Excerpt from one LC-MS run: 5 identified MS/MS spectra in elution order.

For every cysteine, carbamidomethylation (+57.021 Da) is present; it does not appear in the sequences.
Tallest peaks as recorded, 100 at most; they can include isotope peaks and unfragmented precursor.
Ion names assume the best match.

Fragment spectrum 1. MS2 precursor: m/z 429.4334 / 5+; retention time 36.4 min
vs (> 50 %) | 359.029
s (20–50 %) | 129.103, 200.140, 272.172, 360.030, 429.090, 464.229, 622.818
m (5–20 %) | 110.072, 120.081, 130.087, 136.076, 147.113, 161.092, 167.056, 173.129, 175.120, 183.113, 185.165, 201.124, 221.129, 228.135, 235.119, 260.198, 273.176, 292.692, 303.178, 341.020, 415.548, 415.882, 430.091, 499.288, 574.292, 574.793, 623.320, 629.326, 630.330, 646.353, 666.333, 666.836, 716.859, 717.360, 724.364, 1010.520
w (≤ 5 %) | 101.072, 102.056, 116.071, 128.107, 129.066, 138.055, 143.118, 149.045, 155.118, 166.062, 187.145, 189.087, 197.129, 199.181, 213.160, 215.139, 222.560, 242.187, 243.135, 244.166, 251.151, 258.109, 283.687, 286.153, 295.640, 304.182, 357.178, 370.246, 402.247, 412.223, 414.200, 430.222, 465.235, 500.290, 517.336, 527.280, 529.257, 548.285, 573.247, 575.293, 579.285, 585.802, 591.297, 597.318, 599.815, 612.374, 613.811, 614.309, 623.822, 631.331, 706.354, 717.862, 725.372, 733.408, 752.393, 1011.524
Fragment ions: imm. Q 101.072 | imm. E 102.056 | imm. H 110.072 | y1-H2O 129.103 | y1-NH3 130.087 | imm. Y 136.076 | y1 147.113 | b2 242.187 | y2 260.198 | b3 370.246 | y10+++ 415.548 | y10+++ 13C 415.882 | b4 499.288 | b4 13C 500.290 | y4 517.336 | y9++ 574.292 | y9++ 13C 574.793 | y9++ 13C2 575.293 | b5 612.374 | y10-H2O++ 613.811 | y10-NH3++ 614.309 | y10++ 622.818 | y10++ 13C 623.320 | y10++ 13C2 623.822 | y11++ 666.333 | y11++ 13C 666.836 | y12++ 716.859 | y12++ 13C 717.360 | y12++ 13C2 717.862 | y6 733.408 | y8 1010.520 | y8 13C 1011.524
Peptide candidates:
1. LKQELVTSPHNYTDKELK (confident, 99%)
Error: -0.7 ppm
Protein: Uncharacterized protein C14orf93 (C14orf93, Q9H972)
Protein positions: 344-361
Organism: Homo sapiens

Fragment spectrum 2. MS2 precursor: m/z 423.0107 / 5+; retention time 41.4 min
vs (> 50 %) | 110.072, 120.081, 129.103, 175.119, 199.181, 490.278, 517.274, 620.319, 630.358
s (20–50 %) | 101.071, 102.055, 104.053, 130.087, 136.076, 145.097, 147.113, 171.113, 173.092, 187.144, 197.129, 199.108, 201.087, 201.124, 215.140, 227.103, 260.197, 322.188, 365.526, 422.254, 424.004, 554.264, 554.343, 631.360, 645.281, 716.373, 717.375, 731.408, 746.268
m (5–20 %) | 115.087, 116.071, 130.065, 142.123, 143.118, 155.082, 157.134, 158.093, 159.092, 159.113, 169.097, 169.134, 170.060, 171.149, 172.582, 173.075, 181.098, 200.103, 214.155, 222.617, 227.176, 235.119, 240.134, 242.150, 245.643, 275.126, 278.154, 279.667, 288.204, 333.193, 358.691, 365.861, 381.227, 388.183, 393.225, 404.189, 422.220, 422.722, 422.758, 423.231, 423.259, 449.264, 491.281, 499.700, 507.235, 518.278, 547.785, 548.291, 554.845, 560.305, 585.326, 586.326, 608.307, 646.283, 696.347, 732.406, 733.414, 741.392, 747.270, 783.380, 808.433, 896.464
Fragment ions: imm. Q 101.071 | imm. E 102.055 | imm. M 104.053 | imm. H 110.072 | imm. F 120.081 | y1-NH3 158.093 | a2 173.092 | y1 175.119 | b2 201.087 | y4++ 245.643 | y2 322.188 | y6++ 358.691 | y3 393.225 | y4 490.278 | y4 13C 491.281 | PHHHV internal 608.307 | y6 716.373 | y6 13C 717.375
Peptide candidates:
1. AEGSMAQLPHHHVPEPAFR (probable, 90%)
Error: +0.2 ppm
Protein: Rho guanine nucleotide exchange factor 37 (ARHGEF37, A1IGU5)
Protein positions: 439-457
Organism: Homo sapiens

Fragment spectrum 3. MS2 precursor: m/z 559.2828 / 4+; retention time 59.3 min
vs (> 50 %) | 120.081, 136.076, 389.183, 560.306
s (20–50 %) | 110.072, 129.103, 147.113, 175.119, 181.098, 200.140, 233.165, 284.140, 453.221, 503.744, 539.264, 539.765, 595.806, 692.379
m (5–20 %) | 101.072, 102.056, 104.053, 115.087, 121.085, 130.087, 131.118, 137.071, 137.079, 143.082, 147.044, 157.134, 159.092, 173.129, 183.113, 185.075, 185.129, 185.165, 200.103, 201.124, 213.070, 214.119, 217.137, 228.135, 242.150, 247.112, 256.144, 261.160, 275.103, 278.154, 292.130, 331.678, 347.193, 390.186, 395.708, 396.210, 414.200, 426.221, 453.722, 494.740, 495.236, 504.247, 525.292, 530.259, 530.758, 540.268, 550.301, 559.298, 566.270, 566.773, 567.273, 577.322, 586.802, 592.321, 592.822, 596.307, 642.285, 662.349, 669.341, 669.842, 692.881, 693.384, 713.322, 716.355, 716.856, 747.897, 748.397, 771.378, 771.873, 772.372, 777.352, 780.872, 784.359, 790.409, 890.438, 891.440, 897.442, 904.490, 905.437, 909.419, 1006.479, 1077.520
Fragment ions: imm. E 102.056 | imm. H 110.072 | a2 115.087 | imm. F 120.081 | imm. F 13C 121.085 | b2 143.082 | y1 175.119 | b3 200.103 | AAA internal 214.119 | y5++ 331.678 | y7++ 395.708 | y7++ 13C 396.210 | y3 426.221 | y8++ 453.221 | y8++ 13C 453.722 | y9-H2O++ 494.740 | y9-NH3++ 495.236 | y9++ 503.744 | y9++ 13C 504.247 | y4 525.292 | y10-H2O++ 530.259 | y10-H2O++ 13C 530.758 | y10++ 539.264 | y10++ 13C 539.765 | y10++ 13C2 540.268 | y11-H2O++ 586.802 | y11++ 595.806 | y11++ 13C 596.307 | b8 642.285 | y5 662.349 | y12++ 669.341 | y12++ 13C 669.842 | b9 713.322 | y6-NH3 716.355 | b10 784.359 | y7 790.409 | b11 897.442 | y8 905.437 | y9 1006.479 | y10 1077.520
Peptide candidates:
1. AAGAGNEAAALFLATN(+0.98)GAHVNHR (confident, 99%)
Error: +1.5 ppm
Protein: Rabankyrin-5 (ANKFY1, Q9P2R3)
Protein positions: 465-487
Organism: Homo sapiens

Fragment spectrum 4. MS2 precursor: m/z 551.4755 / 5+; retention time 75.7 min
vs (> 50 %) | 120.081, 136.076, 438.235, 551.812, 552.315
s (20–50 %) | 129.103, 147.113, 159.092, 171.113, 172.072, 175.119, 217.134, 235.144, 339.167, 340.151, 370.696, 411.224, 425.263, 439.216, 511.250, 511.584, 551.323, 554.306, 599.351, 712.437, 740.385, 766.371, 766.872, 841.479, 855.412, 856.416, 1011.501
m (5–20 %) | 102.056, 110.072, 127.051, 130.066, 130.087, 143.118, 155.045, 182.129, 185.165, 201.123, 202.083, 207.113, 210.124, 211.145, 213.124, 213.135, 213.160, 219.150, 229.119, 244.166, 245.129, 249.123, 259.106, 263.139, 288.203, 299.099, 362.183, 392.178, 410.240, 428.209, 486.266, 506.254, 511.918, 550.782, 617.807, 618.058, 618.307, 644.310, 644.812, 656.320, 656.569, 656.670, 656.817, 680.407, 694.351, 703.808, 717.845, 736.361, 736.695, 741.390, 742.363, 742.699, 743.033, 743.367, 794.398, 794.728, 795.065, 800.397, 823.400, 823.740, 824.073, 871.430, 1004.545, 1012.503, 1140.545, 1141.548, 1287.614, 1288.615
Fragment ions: imm. E 102.056 | imm. H 110.072 | imm. F 120.081 | a2 143.118 | imm. W 159.092 | b2 171.113 | y1 175.119 | y3++ 213.135 | GNS internal 259.106 | y2 288.203 | y5-NH3++ 362.183 | y5++ 370.696 | y3 425.263 | y6++ 428.209 | y8++ 506.254 | y12+++ 511.250 | y12+++ 13C 511.584 | y12+++ 13C2 511.918 | y4 554.306 | y10++ 644.310 | y10++ 13C 644.812 | y11++ 717.845 | y5 740.385 | y5 13C 741.390 | y18+++ 742.363 | y18+++ 13C 742.699 | y18+++ 13C2 743.033 | y18+++ 13C3 743.367 | y12++ 766.371 | y12++ 13C 766.872 | y20+++ 794.398 | y20+++ 13C 794.728 | y20+++ 13C2 795.065 | y21+++ 823.400 | y21+++ 13C 823.740 | y21+++ 13C2 824.073 | y6 855.412 | y6 13C 856.416 | b16++ 871.430 | y8 1011.501 | y8 13C 1012.503 | y9 1140.545 | y9 13C 1141.548 | y10 1287.614 | y10 13C 1288.615
Peptide candidates:
1. IGNSGVEEIKGHPFFEGVDWEHIR at M+1 (probable, 90%)
Protein: Serine/threonine-protein kinase 38-like (STK38L, Q9Y2H1)
Protein positions: 369-392
Organism: Homo sapiens

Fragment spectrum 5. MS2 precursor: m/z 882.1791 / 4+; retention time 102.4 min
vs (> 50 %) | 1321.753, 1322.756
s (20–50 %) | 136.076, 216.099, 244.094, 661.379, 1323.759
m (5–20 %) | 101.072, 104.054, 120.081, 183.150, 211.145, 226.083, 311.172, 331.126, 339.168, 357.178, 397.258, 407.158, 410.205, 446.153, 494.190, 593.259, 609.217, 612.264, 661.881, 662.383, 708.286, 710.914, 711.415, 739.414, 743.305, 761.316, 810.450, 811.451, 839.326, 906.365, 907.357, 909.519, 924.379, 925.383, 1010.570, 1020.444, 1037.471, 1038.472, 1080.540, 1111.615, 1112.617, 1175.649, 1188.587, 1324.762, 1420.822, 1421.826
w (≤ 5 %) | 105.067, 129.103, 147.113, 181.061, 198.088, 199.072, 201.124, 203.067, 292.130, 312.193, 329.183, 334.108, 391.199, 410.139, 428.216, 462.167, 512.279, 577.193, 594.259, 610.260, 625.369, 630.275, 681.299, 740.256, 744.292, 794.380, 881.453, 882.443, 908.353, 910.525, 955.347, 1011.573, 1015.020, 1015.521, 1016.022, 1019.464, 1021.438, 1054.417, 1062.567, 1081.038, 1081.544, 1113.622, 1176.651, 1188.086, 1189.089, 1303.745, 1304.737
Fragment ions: imm. Q 101.072 | imm. M 104.054 | y1-H2O 129.103 | imm. Y 136.076 | y1 147.113 | PI-CO internal 183.150 | IS internal 201.124 | SD internal 203.067 | PI internal 211.145 | a2 216.099 | b2-H2O 226.083 | b2 244.094 | QY internal 292.130 | PIT internal 312.193 | a3 329.183 | SDQ internal 331.126 | SDM internal 334.108 | b3-H2O 339.168 | b3 357.178 | QYV internal 391.199 | y3 397.258 | DQY internal 407.158 | DMY internal 410.139 | b4-H2O 410.205 | b4 428.216 | DSDQ internal 446.153 | SQMD internal 462.167 | SDQY internal 494.190 | b6-H2O 612.264 | y5 625.369 | b6 630.275 | y12++ 661.379 | y12++ 13C 661.881 | y12++ 13C2 662.383 | y13++ 710.914 | y13++ 13C 711.415 | y6 739.414 | b7-H2O 743.305 | b7-NH3 744.292 | b7 761.316 | y7 810.450 | y7 13C 811.451 | b8-H2O 906.365 | b8-NH3 907.357 | b8-NH3 13C 908.353 | y8 909.519 | y8 13C 910.525 | b8 924.379 | b8 13C 925.383 | y9 1010.570 | y9 13C 1011.573 | y18++ 1015.020 | y18++ 13C 1015.521 | y18++ 13C2 1016.022 | b9-H2O 1019.464 | b9-NH3 1020.444 | b9 1037.471 | b9 13C 1038.472 | y19++ 1080.540 | y19++ 13C 1081.038 | y19++ 13C2 1081.544 | y10 1111.615 | y10 13C 1112.617 | y10 13C2 1113.622 | y21++ 1188.086 | y21++ 13C 1188.587 | y21++ 13C2 1189.089 | y12-H2O 1303.745 | y12 1321.753 | y12 13C 1322.756 | y12 13C2 1323.759 | y12 13C3 1324.762 | y13 1420.822 | y13 13C 1421.826
Peptide candidates:
1. ENLASDMYLISQMDSDQYVPITTVANLDHIK at M+1 (probable, 90%)
Protein: La-related protein 4B (LARP4B, Q92615)
Protein positions: 171-201
Organism: Homo sapiens

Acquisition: Organism: Homo sapiens. Recorded for this sample: material: bladder tissue; method: LC-MS/MS, Q Exactive HF. Proteolytic enzyme: trypsin. Peptide fragmentation: HCD.